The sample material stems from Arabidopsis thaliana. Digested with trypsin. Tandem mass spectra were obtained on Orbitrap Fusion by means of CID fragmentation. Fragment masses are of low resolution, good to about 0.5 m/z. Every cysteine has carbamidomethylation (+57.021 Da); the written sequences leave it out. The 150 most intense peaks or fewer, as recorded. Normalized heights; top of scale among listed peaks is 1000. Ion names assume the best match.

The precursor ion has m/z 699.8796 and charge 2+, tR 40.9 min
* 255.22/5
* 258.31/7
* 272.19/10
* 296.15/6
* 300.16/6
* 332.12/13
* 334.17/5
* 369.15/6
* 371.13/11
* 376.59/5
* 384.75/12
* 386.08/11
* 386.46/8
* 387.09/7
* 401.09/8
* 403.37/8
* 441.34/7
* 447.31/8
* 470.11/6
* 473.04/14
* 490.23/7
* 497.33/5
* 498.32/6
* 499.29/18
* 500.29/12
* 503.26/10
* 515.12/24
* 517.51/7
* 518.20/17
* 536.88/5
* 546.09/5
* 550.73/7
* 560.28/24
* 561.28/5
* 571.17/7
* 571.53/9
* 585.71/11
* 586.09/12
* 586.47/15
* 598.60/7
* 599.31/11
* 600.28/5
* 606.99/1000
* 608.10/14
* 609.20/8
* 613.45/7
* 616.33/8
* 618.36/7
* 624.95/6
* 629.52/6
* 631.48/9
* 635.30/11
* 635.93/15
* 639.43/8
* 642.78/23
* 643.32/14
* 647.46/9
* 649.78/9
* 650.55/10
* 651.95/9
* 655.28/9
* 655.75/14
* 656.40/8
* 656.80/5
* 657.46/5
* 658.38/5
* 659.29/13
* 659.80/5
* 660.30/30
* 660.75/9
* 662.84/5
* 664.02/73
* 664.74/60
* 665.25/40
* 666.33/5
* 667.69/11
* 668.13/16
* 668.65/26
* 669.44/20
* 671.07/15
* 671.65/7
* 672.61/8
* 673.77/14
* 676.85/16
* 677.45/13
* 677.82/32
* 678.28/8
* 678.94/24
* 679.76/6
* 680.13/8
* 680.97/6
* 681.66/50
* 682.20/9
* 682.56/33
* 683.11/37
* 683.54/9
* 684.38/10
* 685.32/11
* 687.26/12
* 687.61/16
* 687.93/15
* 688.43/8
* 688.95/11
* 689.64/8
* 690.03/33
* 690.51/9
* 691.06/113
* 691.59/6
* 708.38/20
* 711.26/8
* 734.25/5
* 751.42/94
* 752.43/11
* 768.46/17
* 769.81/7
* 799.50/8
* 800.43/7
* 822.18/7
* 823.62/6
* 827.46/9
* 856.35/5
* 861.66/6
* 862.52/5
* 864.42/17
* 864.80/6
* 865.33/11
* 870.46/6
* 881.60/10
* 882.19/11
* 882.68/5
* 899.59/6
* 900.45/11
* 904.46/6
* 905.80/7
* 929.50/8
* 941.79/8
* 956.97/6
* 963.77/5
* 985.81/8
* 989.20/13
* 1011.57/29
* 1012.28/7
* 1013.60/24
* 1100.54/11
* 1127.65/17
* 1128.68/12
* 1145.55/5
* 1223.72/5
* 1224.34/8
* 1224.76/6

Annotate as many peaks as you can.
y10++ (606.99), b9 (1013.60), y6-NH3 (751.42), y8-NH3 (1011.57), parent-H2O++ (691.06), y6-NH3 13C (752.43)

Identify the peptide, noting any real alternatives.
ADALFIPRENPR - 99%

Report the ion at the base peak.
m/z 606.99: y10++, the last 10 residues (ALFIPRENPR), charge 2+.